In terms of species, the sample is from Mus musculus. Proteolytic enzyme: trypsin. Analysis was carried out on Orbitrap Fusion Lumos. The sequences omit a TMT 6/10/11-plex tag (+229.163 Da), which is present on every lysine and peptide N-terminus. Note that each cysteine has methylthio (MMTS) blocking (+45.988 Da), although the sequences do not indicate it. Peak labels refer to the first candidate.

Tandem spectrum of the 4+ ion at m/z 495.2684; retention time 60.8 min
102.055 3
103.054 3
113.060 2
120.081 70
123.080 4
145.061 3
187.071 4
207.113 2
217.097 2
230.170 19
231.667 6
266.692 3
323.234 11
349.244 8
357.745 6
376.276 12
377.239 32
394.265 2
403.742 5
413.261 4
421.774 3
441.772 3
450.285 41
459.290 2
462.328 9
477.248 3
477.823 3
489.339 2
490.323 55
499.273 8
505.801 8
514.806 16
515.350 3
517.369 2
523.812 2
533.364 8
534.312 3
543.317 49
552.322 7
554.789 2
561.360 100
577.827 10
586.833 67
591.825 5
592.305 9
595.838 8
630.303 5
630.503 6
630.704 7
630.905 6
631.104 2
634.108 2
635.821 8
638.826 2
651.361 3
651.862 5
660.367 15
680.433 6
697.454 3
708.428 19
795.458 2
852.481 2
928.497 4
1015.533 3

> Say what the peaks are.
imm E at 102.055 | imm F at 120.081 | SG internal at 145.061 | GE internal at 187.071 | whole tag at 230.170 | y2 2+ at 266.692 | y3 2+ at 323.234 | a1 at 349.244 | y4-H3PO4 2+ at 357.745 | y1 at 376.276 | b1 at 377.239 | y5-H3PO4 2+ at 421.774 | y6-H3PO4 2+ at 450.285 | a2 at 462.328 | b2 at 490.323 | y6 2+ at 499.273 | y7-H3PO4 2+ at 514.806 | y2-NH3 at 515.350 | a3 at 533.364 | y8-H3PO4 2+ at 543.317 | y7-H2O 2+ at 554.789 | b3 at 561.360 | y9-H3PO4 2+ at 586.833 | y8 2+ at 592.305 | y9 2+ at 635.821 | y10-H3PO4 2+ at 660.367 | a4 at 680.433 | b4 at 708.428 | b5 at 795.458 | b6 at 852.481

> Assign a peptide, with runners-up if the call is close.
FIAFSGEGQS[Phospho]LRK
ID confidence: confident, 99%

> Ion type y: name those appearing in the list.
y1, y2, y3, y6, y8 and y9.